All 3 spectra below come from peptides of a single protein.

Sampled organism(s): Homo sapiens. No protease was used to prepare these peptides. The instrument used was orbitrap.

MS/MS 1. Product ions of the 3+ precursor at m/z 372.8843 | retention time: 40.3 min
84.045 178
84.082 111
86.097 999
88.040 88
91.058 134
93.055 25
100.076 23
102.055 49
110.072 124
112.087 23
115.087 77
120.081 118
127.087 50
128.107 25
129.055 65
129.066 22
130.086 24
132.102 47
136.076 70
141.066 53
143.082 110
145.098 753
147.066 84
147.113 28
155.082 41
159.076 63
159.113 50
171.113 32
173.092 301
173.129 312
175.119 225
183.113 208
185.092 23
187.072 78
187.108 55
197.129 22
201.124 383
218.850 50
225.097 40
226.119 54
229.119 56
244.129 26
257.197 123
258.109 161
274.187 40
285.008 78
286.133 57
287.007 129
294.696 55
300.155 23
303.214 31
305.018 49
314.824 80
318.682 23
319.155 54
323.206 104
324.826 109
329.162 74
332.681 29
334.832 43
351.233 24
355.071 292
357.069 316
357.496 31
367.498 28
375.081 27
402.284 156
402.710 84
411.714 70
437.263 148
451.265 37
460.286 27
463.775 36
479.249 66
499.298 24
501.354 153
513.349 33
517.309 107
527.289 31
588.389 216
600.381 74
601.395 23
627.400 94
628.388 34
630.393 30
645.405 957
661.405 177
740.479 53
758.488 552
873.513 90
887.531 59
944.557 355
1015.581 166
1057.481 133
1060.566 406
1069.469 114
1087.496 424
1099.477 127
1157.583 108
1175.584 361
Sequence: TAADLGSVVRK
Match probability: 99%
Ion assignments: imm(K-NH3) 84.08, imm(L/I) 86.10, imm(D) 88.04, imm(R-NH3) 112.09, internal AA-CO 115.09, y1-NH3 130.09, internal AA 143.08, a2 145.10, y1 147.11, b2-H2O 155.08, internal AD-CO 159.08, internal SV-CO 159.11, internal LG 171.11, b2 173.09, internal AD 187.07, internal SV 187.11, internal DL-CO 201.12, b3-H2O 226.12, internal DL 229.12, b3 244.13, internal AAD 258.11, y5++ 294.70, internal ADL 300.16, y2 303.21, y6++ 323.21, y3 402.28, y8++ 437.26, y9-H2O++ 463.78, y10-H2O++ 499.30, y4 501.35, y5 588.39, y6-H2O 627.40, y6-NH3 628.39, y6 645.41, y7-H2O 740.48, y7 758.49, y8 873.51, y9 944.56, y10 1015.58

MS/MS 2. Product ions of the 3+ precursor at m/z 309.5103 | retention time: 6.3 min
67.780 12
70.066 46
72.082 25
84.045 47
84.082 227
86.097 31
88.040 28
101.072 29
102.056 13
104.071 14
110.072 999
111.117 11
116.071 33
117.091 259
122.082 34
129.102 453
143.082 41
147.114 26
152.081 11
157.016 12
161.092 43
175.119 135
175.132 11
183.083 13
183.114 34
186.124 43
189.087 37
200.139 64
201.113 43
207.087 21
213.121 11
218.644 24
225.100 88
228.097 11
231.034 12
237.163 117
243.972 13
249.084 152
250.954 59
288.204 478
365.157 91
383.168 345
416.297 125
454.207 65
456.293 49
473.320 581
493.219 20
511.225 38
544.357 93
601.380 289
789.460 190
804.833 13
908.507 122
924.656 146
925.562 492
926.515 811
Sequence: HSTGAGKLR
Match probability: 99%
Ion assignments: imm(K-NH3) 84.08, imm(L/I) 86.10, imm(H) 110.07, internal ST-CO 161.09, y1 175.12, b4-H2O++ 183.08, internal GK 186.12, internal ST 189.09, y3-NH3++ 200.14, b2-H2O 207.09, b2 225.10, y4++ 237.16, y2 288.20, b4-H2O 365.16, b4 383.17, y3 416.30, b5 454.21, y4-NH3 456.29, y4 473.32, b6-H2O 493.22, b6 511.23, y5 544.36, y6 601.38, y8 789.46, p 926.52

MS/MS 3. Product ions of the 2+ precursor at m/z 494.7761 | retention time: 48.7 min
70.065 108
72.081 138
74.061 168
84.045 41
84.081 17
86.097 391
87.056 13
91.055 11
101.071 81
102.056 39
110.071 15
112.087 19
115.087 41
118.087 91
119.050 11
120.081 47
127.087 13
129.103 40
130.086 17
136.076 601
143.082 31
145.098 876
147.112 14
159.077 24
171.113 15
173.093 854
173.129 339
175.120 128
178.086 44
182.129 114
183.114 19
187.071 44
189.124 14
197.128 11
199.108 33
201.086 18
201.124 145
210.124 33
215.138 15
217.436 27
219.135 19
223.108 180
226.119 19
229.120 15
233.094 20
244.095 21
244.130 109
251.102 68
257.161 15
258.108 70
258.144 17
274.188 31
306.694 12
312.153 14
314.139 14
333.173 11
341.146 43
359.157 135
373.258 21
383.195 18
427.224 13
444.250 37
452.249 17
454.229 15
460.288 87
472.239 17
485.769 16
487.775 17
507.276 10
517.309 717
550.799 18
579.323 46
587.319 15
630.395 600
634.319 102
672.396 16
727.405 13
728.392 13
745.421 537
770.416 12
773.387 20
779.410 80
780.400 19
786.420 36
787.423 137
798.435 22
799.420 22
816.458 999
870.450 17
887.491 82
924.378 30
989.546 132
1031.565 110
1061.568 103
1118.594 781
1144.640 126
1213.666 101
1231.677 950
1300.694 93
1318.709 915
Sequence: TAADLGSVVR
Match probability: 99%
Ion assignments: imm(V) 72.08, a1 74.06, imm(L/I) 86.10, imm(R-NH3) 112.09, internal AA-CO 115.09, internal AA 143.08, a2 145.10, internal AD-CO 159.08, internal LG 171.11, b2 173.09, y1 175.12, internal AD 187.07, internal DL-CO 201.12, b3-H2O 226.12, internal DL 229.12, b3 244.13, y2-NH3 257.16, internal AAD 258.11, internal LGS 258.14, y2 274.19, y6-H2O++ 306.69, b4-H2O 341.15, b4 359.16, y3 373.26, y9++ 444.25, b5-H2O 454.23, y4 460.29, b5 472.24, p-H2O++ 485.77, y5 517.31, y6 630.40, y7-H2O 727.41, y7-NH3 728.39, y7 745.42, y8 816.46, y9 887.49

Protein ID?
Kinesin-like protein KIF20A (KIF20A, O95235).

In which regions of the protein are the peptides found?
TAADLGSVVR (27-36), TAADLGSVVRK (27-37), HSTGAGKLR (764-772).

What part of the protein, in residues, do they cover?
20 out of 890 residues (2%).